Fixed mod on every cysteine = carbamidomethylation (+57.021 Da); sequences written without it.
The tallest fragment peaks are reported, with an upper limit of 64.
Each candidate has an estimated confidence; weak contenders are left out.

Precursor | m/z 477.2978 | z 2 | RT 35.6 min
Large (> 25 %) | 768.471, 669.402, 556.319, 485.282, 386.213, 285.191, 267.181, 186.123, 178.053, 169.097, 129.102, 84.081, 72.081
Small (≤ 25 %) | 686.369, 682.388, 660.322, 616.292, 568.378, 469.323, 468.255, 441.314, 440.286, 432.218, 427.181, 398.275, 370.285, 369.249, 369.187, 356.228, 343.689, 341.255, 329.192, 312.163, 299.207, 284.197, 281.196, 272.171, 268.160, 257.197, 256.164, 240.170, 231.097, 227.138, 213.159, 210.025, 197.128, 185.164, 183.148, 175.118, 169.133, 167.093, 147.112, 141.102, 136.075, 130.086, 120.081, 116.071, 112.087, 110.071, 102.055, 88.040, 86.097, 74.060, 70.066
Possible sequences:
* GKVLAVGPGR (prob. 99%)
PTMs: none; Share of listed intensity explained: 69%; Bonds covered: 7 of 9; Taxon: Amycolatopsis mediterranei; Measured neutral mass: 952.581 Da; Specificity: one end was not made by the enzyme
Ions assigned: 70.066 Imm-P, 72.081 Imm-V, 84.081 Imm-K-NH3, 86.097 Imm-L/I, 112.087 Imm-R-NH3, 169.097 b2-NH3+, 175.118 y1+, 185.164 int VL-CO, 186.123 b2+, 213.159 int VL, 257.197 a3+, 267.181 b3-H2O+, 284.197 int VLA, 285.191 b3+, 312.163 y3-NH3+, 329.192 y3+, 341.255 int KVL, 369.187 y4-NH3+, 386.213 y4+, 398.275 b4+, 468.255 y5-NH3+, 485.282 y5+, 556.319 y6+, 568.378 b6+, 669.402 y7+, 768.471 y8+

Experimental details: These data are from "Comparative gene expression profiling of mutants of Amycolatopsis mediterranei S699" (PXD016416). organism=Amycolatopsis mediterranei S699. Recorded for this sample: material: cells. Proteins were digested with trypsin. Data were collected on Q Exactive.